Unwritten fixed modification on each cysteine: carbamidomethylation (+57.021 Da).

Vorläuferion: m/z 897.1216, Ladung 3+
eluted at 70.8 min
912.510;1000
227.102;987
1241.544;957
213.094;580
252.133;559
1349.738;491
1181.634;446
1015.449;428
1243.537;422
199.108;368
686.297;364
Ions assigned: y9 (912.510); y14 (1349.738); b6 (686.297); b9 +IES (1015.449); b11 +PE (1241.544); int(PT) (199.108); int(PE) (227.102)
Putative peptide: RMPDADIESPEVPAPTAPAVENAAIK - toss-up
Neutral mass: 2688.343 Da

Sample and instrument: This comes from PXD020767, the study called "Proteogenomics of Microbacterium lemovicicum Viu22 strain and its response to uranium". Organism(s): Microbacterium sp. LEw-1055. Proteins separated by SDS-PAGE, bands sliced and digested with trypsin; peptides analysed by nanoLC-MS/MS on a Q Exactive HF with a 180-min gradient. Proteins were digested with trypsin. The peptides were measured on Q Exactive HF.